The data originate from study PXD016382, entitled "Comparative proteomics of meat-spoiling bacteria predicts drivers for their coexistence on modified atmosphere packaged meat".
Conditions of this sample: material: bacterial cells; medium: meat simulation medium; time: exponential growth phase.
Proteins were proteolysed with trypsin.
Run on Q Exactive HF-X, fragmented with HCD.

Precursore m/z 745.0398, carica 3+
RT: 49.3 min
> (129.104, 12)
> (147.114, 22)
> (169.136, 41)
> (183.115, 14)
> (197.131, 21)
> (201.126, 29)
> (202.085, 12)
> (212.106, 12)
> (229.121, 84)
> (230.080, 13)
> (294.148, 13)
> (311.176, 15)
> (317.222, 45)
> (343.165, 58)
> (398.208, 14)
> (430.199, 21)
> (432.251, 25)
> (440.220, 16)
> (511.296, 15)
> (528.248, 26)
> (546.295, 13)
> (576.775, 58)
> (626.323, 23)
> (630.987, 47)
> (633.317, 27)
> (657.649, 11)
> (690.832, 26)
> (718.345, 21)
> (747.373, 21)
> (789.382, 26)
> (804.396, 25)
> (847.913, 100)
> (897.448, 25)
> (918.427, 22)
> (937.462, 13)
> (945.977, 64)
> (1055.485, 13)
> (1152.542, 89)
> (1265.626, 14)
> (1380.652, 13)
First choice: LDNPVSNLDLPHEAGN(deam)NDGLK
Reliability: highly likely, 90%
Lower-ranked matches: LDNPVSNLDLPHEAGNN(deam)DGLK (less likely, 10%)
Positional isomers that this scan does not fully resolve.
Modifications: deamidation on N16
Monoisotopic mass: 2232.0659 Da
Mass error: +14.2 ppm
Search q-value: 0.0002
Observed mass: 2232.098 Da
Order taken from the database: L1-D2, G15-N16, G19-L20
Fragment assignments (best match):
847.91 → y16^2+
1152.54 → y11
229.12 → b2
945.98 → y18^2+
343.17 → b3
576.78 → y11^2+
630.99 → y18^3+
317.22 → y3
169.14 → internal PV-CO
201.13 → a2
633.32 → y12^2+
789.38 → y8
690.83 → y13^2+
528.25 → y10^2+
897.45 → y17^2+
432.25 → y4
804.40 → y15^2+
626.32 → b6
147.11 → y1
918.43 → y9
747.37 → y14^2+
430.20 → internal SNLD
718.35 → y7
197.13 → internal PV
440.22 → b4
311.18 → internal NPV
511.30 → internal PVSNL
398.21 → internal NPVS
1265.63 → y12
1055.49 → y10
937.46 → y18-NH3^2+
546.30 → y5
230.08 → internal DN
1380.65 → y13
202.09 → internal SN
129.10 → y1-H2O
212.11 → internal NP